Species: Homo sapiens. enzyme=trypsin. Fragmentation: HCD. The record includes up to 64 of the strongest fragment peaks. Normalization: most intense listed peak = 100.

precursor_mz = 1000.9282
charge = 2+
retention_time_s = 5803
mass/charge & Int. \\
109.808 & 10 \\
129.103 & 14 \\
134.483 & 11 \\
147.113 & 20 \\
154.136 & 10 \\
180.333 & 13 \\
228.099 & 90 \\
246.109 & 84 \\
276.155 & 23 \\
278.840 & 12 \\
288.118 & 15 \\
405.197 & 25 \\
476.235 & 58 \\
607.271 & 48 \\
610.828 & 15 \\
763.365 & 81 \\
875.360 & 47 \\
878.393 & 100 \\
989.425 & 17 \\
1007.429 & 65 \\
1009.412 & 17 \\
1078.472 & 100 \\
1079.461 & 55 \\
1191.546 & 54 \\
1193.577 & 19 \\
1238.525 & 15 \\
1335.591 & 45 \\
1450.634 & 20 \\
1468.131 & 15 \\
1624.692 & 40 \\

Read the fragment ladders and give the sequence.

The neutral mass calculated from the precursor m/z 1000.9282 and charge 2+ is 1999.842 Da.

The y ladder begins at 19.018 (water plus a proton) and is read from the C-terminus:
y1 147.113: +128.095 = K
y2 276.155: +129.042 = E
y3 405.197: +129.042 = E
y4 476.235: +71.038 = A
y5 607.271: +131.036 = M
y? 763.365: +156.094 = a gap that fits R, or G + V (order open)
y? 878.393: +115.028 = a mass that would fit D
y? 1007.429: +129.036 = E
y? 1078.472: +71.043 = A
y? 1191.546: +113.074 = L/I
y? 1335.591: +144.045 = a gap that fits G + S (order open)
y? 1450.634: +115.043 = D
y? 1624.692: +174.058 = a mass that would fit S + S
Final y -> MH+: 376.16 = an open gap

These singly charged ions give only part of the sequence: (376.16 Da)(174.058 Da)D(144.045 Da)LAE(115.028 Da)(156.094 Da)MAEEK. L = Leu or Ile.

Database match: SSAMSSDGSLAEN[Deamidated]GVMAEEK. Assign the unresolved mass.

Gap 376.16 -> SSAM (376.142)
Gap 174.058 -> SS (174.064)
Gap 144.045 -> GS (144.053)
Gap 115.028 -> N[Deamidated] (115.027)
Gap 156.094 -> GV (156.090)
Whole peptide: calculated 1999.835 Da, measured 1999.842.

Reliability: 0.99
Matched peaks:
y1: 147.11
y2: 276.16
y3: 405.20
y4: 476.24
y5: 607.27
y7: 763.37
y8: 878.39
y9: 1007.43
y10: 1078.47
y11: 1191.55
y13: 1335.59
y14: 1450.63
y16: 1624.69
b3: 246.11
y1-H2O: 129.10
y9-H2O: 989.43
b3-H2O: 228.10